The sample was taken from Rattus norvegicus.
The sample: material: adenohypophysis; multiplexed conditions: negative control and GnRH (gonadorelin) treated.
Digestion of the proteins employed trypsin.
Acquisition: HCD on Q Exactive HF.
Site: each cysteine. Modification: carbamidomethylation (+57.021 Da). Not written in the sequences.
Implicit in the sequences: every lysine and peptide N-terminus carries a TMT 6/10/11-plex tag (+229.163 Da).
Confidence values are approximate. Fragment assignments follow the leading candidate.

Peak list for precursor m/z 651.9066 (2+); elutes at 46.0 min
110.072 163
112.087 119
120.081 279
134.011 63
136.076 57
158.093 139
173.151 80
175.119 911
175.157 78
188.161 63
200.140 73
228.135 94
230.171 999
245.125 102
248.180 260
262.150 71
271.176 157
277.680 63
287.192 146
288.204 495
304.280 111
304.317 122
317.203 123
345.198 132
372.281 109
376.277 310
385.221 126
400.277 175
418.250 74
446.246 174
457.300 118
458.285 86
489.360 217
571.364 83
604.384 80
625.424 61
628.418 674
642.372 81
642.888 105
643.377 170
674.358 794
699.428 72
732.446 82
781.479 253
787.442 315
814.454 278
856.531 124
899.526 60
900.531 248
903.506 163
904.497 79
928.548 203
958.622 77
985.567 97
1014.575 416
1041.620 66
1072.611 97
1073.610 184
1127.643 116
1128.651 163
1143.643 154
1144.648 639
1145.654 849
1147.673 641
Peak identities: y1+ = 376.277; y2+ = 489.360; y3+ = 604.384; y4+ = 732.446; y6+ = 958.622; b1+ = 345.198; b2+ = 458.285; b3+ = 571.364; b4+ = 699.428; b5+ = 814.454; a1+ = 317.203; cleaved tag = 230.171
Proposed peptides:
  DLLQDLK [probable, 90%]
Modified residues: only the fixed ones; Molecular formula: C53[13C]8H105N11[15N]2O17; Monoisotopic mass: 1301.7960 Da; Error: +2.0 ppm; Explained intensity: 19%; Bond coverage: 6 of 6; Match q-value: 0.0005; Neutral mass: 1301.799 Da